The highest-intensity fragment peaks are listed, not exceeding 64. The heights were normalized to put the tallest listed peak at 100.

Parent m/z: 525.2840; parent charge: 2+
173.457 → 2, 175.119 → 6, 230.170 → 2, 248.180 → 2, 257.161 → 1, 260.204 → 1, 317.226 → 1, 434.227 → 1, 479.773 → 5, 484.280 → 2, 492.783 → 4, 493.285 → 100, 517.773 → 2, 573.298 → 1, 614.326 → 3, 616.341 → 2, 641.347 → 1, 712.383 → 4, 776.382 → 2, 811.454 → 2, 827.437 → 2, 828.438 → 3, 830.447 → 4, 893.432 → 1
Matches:
1) [TMT6plex]-GM[Oxidation]PSSAVR, probability 90%
Calculated mass: 1048.5538 Da
Fragment annotation: 175.119 is y(1); 230.170 is tag ion; 257.161 is y(2)-17; 434.227 is b(2); 493.285 is p-64^2; 616.341 is y(6); 641.347 is b(5)-64; 712.383 is b(6)-64; 776.382 is b(6); 811.454 is b(7)-64

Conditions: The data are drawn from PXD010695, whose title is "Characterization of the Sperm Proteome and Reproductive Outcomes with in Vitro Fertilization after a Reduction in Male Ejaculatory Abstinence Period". Sampled organism(s): Homo sapiens. enzyme=trypsin. Acquired on Orbitrap Fusion with HCD.